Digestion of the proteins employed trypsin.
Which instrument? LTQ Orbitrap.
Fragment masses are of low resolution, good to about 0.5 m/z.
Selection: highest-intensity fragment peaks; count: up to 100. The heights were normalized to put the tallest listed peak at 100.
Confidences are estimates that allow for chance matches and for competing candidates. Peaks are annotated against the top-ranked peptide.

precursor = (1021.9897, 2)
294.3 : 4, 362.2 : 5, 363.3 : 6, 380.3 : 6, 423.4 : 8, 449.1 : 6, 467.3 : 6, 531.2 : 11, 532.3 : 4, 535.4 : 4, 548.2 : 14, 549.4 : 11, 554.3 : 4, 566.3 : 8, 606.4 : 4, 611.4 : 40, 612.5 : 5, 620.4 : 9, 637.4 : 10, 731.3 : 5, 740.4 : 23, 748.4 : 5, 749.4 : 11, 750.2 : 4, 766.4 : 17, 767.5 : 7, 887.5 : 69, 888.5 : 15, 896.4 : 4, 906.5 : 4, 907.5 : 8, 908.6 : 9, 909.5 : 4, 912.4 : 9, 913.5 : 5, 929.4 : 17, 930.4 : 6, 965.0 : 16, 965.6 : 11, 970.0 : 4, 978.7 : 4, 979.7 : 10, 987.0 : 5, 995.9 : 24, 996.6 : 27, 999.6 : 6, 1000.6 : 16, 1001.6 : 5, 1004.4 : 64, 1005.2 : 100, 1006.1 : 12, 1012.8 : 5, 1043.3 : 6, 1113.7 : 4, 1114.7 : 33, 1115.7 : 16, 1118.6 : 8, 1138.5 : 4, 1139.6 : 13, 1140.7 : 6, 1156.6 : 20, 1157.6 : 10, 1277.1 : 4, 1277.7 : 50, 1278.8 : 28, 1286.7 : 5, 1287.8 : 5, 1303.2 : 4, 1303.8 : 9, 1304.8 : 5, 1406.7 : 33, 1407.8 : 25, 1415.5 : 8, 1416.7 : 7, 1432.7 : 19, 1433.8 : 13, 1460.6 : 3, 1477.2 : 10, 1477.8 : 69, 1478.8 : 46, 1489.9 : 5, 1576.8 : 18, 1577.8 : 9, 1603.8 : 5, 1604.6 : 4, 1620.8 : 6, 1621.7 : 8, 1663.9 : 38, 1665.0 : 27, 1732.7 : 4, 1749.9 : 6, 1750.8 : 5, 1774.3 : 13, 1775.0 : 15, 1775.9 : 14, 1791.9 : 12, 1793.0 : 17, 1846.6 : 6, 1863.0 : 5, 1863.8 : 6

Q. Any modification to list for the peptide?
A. Yes, a heavy SILAC label on R17.

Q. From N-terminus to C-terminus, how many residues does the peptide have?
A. 17 residues in total.

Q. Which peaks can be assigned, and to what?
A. 294.3: y2 +LR(+6) | 423.4: y3 +E | 554.3: y4 +M | 611.4: y5 +G | 740.4: y6 +E | 887.5: y7 +F | 1000.6: y8 +I | 1114.7: y9 +N | 1277.7: y10 +Y | 1406.7: y11 +E | 1477.8: y12 +A | 1576.8: y13 +V | 1663.9: y14 +S | 1791.9: y15 +Q | 965.0: y16++ +H | 380.3: b3 +NHQ | 467.3: b4 +S | 566.3: b5 +V | 637.4: b6 +A | 766.4: b7 +E | 929.4: b8 +Y | 1156.6: b10 +NI | 1432.7: b12 +FE | 1620.8: b14 +GM | 1749.9: b15 +E | 1863.0: b16 +L | 1775.0: y15-NH3 | 362.2: b3-H2O | 363.3: b3-NH3 | 449.1: b4-H2O | 548.2: b5-H2O | 620.4: b6-NH3 | 748.4: b7-H2O | 749.4: b7-NH3 | 912.4: b8-NH3 | 1138.5: b10-H2O | 1139.6: b10-NH3 | 1286.7: b11-NH3 | 1603.8: b14-NH3 | 612.5: y5 M+1 | 750.2: b7-NH3 M+1 | 767.5: b7 M+1 | 888.5: y7 M+1 | 913.5: b8-NH3 M+1 | 930.4: b8 M+1 | 1001.6: y8 M+1 | 1115.7: y9 M+1 | 1140.7: b10-NH3 M+1 | 1157.6: b10 M+1 | 1278.8: y10 M+1 | 1287.8: b11-NH3 M+1 | 1407.8: y11 M+1 | 1433.8: b12 M+1 | 1478.8: y12 M+1 | 1577.8: y13 M+1 | 1665.0: y14 M+1 | 1750.8: b15 M+1 | 1775.9: y15-NH3 M+1 | 1863.8: b16 M+1

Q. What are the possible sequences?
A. NHQSVAEYNIFEGMELR(+6) - 99%

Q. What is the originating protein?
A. Dihydropyrimidinase-related protein 3 (Dpysl3, Q62188), residues 424 to 440.

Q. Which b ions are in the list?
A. b3, b4, b5, b6, b7, b8, b10, b12, b14, b15 and b16.

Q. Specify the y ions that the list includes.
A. y2, y3, y4, y5, y6, y7, y8, y9, y10, y11, y12, y13, y14, y15 and y16.

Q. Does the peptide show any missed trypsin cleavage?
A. None present.